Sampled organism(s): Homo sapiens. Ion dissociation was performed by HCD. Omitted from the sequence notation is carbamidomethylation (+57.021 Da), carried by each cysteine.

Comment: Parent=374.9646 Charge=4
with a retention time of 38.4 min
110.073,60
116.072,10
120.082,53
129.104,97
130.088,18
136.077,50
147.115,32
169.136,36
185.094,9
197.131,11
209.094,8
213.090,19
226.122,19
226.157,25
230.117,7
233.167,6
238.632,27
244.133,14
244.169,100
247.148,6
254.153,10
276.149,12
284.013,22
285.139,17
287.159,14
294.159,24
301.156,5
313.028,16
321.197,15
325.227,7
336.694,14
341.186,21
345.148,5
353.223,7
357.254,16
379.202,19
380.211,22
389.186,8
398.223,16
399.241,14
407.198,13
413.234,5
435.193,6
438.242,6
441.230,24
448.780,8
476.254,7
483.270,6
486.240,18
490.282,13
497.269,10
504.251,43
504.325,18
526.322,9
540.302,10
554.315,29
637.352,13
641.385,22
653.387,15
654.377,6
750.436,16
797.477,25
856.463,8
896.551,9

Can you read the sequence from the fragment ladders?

Precursor m/z 374.9646 at 4+ works out to 1495.829 Da neutral mass.

y-ion ladder, read starting at the C-terminus, from H2O plus a proton (19.018):
y1 147.115: +128.097 = K
y2 244.169: +97.054 = P
y3 357.254: +113.085 = L/I
y4 504.325: +147.071 = F
y5 641.385: +137.060 = H
y(n) 797.477: +156.092 = a gap (could be R, or G + V, in either order)
y(n) 896.551: +99.074 = V
How far from the last y ion to MH+? 600.29 = a gap, not read here

b fragments, read from the N-terminus, starting with one proton (1.007):
b2 213.090: +212.083 = a gap (could be D + P, in either order)
b3 341.186: +128.096 = K
b4 504.251: +163.065 = Y
b(n) 856.463: +352.212 = a gap, not read here

The complement of y 896.551 lies 97.04 from b 504.251: P

Reading, N- to C-terminus: <gap 212.083>KYPV<gap 156.092>HFLPK (unresolved stretches are given as masses). L = Leu or Ile.

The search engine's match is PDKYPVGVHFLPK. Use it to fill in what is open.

PD accounts for the 212.083 gap (calc. 212.080).
GV accounts for the 156.092 gap (calc. 156.090).
Total: 1495.819 Da calculated, 1495.829 Da from the precursor.

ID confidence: very strong
What each peak is: 244.169: y2 | 129.104: y1-H2O | 110.073: imm H | 120.082: imm F | 136.077: imm Y | 504.251: b4 | 169.136: int PV-CO | 147.115: y1 | 226.157: y2-H2O | 797.477: y7 | 441.230: int GVHF | 294.159: int GVH | 641.385: y5 | 341.186: b3 | 213.090: b2 | 379.202: b7²⁺ | 504.325: y4 | 486.240: b4-H2O | 130.088: y1-NH3 | 285.139: int HF | 398.223: int HFL | 357.254: y3 | 321.197: y5²⁺ | 244.133: int DK | 399.241: y7²⁺ | 407.198: int DKY | 637.352: int PVGVHF | 490.282: int PVGVH | 197.131: int PV | 497.269: b9²⁺ | 254.153: int PVG | 185.094: a2 | 896.551: y8 | 856.463: b8 | 448.780: y8²⁺ | 476.254: a4 | 353.223: int PVGV | 301.156: b5²⁺